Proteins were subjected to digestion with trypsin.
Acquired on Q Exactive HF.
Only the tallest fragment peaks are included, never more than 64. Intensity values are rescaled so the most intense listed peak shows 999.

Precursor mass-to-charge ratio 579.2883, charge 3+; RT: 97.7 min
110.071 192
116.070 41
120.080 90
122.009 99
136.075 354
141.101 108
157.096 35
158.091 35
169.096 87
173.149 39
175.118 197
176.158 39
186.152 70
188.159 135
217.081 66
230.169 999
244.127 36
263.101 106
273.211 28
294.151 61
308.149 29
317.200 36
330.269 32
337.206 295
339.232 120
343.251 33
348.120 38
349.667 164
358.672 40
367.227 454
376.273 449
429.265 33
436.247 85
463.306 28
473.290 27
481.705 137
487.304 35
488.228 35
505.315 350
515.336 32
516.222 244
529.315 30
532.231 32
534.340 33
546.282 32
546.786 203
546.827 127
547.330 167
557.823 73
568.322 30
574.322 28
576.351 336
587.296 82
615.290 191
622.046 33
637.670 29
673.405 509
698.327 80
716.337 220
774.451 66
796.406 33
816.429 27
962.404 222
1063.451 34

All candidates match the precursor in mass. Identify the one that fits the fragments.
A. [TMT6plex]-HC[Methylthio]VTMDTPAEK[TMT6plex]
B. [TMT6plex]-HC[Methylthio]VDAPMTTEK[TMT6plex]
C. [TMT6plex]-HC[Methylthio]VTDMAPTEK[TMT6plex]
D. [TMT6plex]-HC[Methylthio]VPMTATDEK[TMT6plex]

Answer: A ([TMT6plex]-HC[Methylthio]VTMDTPAEK[TMT6plex]). b and y ions matched to peaks: 16 for A, 6 for B, 11 for C and 6 for D.

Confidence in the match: almost certain
Peak annotations: y1 +K[TMT6plex] 376.27, y2 +E 505.32, y3 +A 576.35, y4 +P 673.41, y4++ 337.21, y5 +T 774.45, b1 +[TMT6plex]-H 367.23, b2 +C[Methylthio] 516.22, b3 +V 615.29, b3++ 308.15, b4 +T 716.34, b4++ 358.67, b6 +MD 962.40, b6++ 481.71, b7 +T 1063.45, b7++ 532.23, y2-H2O 487.30, b4-H2O 698.33, b4-H2O++ 349.67, a1 339.23, a2 488.23, a3 587.30, PA-CO internal 141.10, PA internal 169.10, DT internal 217.08, TMD internal 348.12, imm. H 110.07, cleaved tag 230.17